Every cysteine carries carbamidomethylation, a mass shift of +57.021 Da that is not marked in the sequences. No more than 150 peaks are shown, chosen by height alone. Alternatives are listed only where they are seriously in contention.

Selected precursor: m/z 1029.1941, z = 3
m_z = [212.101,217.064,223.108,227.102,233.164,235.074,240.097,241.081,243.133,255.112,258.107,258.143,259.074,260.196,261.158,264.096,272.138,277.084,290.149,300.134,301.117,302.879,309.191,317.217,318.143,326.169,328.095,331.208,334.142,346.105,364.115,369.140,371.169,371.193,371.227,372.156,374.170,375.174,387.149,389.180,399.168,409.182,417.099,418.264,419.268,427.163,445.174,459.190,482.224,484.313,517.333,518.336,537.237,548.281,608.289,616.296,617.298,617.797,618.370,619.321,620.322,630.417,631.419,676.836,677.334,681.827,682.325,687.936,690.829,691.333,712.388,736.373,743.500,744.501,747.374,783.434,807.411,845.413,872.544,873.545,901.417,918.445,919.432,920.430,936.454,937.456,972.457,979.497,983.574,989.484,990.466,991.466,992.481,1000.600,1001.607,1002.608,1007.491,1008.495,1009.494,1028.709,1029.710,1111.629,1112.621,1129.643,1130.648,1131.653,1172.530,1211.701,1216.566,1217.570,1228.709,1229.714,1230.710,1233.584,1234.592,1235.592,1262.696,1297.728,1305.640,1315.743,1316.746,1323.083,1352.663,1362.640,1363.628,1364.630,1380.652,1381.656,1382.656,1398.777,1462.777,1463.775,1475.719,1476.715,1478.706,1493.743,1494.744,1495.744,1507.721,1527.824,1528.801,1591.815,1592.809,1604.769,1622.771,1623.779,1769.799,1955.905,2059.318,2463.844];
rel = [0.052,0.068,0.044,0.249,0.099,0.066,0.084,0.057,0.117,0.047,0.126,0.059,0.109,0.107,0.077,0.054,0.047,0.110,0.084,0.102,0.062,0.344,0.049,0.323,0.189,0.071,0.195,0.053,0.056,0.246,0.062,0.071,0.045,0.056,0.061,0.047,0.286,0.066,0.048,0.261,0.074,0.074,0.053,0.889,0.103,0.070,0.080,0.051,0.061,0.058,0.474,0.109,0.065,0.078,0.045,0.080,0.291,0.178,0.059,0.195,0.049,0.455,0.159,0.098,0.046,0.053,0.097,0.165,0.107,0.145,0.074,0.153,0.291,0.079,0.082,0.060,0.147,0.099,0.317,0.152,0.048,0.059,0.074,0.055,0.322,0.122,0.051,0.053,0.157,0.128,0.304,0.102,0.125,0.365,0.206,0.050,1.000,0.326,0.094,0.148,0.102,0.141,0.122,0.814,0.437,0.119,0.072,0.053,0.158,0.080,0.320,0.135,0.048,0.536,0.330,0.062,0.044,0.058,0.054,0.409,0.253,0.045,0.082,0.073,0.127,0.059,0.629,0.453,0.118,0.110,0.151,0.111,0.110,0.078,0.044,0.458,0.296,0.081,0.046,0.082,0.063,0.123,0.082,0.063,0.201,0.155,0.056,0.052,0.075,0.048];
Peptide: (carb)-QFAPIHAEAPEFIEM(ox)SVEQEILVTGIK (prob. 50%)
Fragment annotation: 418.264 [y_4], 1129.643 [y_10], 517.333 [y_5], 630.417 [y_6], 1130.648 [y_10 isotope], 1315.743 [y_12], 1000.600 [y_9], 317.217 [y_3], 1228.709 [y_11], 872.544 [y_8], 743.500 [y_7], 374.170 [internal PEF], 1316.746 [y_12 isotope], 346.105 [internal EM(ox)S-H2O], 1001.607 [y_9 isotope], 619.321 [internal PIHAEA], 631.419 [y_6 isotope], 1216.566 [b_11-H2O], 983.574 [y_9-NH3], 873.545 [y_8 isotope], 1462.777 [y_13], 691.333 [b_12++], 1111.629 [y_10-H2O], 1229.714 [y_11 isotope], 1363.628 [b_12-H2O], 1591.815 [y_14], 1131.653 [y_10 2nd isotope], 1463.775 [y_13 isotope], 1398.777 [y_13-CH4SO], 518.336 [y_5 isotope], 260.196 [y_2], 419.268 [y_4 isotope], 682.325 [b_12-H2O++], 1592.809 [y_14 isotope], 1527.824 [y_14-CH4SO], 1217.570 [b_11-H2O isotope], 616.296 [internal PEFIE], 744.501 [y_7 isotope], 548.281 [internal PIHAE], 919.432 [b_8-H2O], 409.182 [internal HAEA], 369.140 [internal EQE-H2O], 375.174 [internal PEF isotope], 537.237 [internal FIEM(ox)], 364.115 [internal EM(ox)S], 371.227 [internal LVTG], 1364.630 [b_12-H2O isotope], 258.143 [internal VTG], 1297.728 [y_12-H2O], 371.193 [internal QEI], 334.142 [internal M(ox)SV], 920.430 [b_8-H2O isotope], 1002.608 [y_9 2nd isotope], 620.322 [internal PIHAEA isotope], 387.149 [internal EQE], 1230.710 [y_11 2nd isotope]

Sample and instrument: Sample origin: Mus musculus. Recorded for this sample: treatment: anti-DBT antibody pull-down. Cleaved with trypsin. Acquired on Q Exactive with HCD.